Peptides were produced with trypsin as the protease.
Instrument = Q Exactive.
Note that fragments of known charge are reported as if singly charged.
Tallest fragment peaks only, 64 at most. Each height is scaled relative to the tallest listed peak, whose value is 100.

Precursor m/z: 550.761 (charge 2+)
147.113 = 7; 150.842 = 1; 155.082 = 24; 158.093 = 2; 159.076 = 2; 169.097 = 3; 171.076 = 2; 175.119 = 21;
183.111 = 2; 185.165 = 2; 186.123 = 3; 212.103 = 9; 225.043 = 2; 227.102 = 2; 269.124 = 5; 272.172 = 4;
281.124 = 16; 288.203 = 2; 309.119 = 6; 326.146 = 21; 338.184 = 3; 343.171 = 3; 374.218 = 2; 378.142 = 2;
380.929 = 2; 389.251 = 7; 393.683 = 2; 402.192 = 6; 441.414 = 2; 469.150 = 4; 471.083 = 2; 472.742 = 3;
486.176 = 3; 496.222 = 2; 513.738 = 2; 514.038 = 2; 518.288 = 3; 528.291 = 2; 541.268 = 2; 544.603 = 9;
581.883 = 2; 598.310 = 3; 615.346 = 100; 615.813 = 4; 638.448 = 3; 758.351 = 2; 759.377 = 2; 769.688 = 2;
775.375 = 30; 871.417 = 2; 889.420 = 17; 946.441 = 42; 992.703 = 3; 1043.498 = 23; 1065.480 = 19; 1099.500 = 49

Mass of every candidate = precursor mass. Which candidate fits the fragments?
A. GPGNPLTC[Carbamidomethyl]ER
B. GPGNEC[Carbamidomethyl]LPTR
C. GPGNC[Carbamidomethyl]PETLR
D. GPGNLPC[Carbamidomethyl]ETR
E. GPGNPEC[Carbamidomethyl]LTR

Chosen: C (GPGNC[Carbamidomethyl]PETLR). Matched b and y ions stand at 8 for A, 8 for B, 13 for C, 8 for D and 9 for E.

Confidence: near certain, 99%
Peaks accounted for: 155.082 -> b2; 158.093 -> y1-NH3; 175.119 -> y1; 212.103 -> b3; 227.102 -> int PE; 269.124 -> int PGN; 288.203 -> y2; 309.119 -> b4-NH3; 326.146 -> b4; 389.251 -> y3; 469.150 -> b5-NH3; 486.176 -> b5; 513.738 -> y9-NH3(2+); 518.288 -> y4; 615.346 -> y5; 758.351 -> y6-NH3; 775.375 -> y6; 871.417 -> y7-H2O; 889.420 -> y7; 946.441 -> y8; 1043.498 -> y9